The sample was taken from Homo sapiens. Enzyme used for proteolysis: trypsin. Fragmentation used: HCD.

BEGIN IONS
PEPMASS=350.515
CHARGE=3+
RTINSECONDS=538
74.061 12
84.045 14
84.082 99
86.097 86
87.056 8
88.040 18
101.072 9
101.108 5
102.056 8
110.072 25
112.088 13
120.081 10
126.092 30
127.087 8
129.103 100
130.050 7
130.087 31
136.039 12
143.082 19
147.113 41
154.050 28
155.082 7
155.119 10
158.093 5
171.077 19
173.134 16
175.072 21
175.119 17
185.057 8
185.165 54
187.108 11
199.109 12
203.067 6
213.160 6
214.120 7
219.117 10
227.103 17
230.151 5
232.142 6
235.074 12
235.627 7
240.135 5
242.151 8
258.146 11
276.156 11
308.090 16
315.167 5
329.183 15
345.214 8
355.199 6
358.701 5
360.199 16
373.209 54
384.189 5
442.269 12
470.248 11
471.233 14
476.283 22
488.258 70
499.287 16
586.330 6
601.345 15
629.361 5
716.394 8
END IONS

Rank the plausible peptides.
SM(ox)VNTKPEK [0.99]

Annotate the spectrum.
129.10 = y1-H2O | 84.08 = imm K-NH3 | 373.21 = y3 | 147.11 = y1 | 130.09 = y1-NH3 | 171.08 = b2-CH4SO | 329.18 = parent-CH4SO+++ | 84.05 = imm E-H2O | 235.07 = b2 | 74.06 = y1++ | 187.11 = y3++ | 258.15 = y2-H2O | 276.16 = y2 | 242.15 = y4-H2O++ | 102.06 = imm E | 716.39 = y6 | 87.06 = imm N | 355.20 = y3-H2O | 101.11 = imm K | 384.19 = b4-CH4SO | 358.70 = y6++

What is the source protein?
Hsp90 co-chaperone Cdc37 (CDC37, Q16543), residues 127 to 135.

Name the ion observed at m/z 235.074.
The peak at m/z 235.074 is b2: the first 2 residues (SM), charge 1+.

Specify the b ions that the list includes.
b2.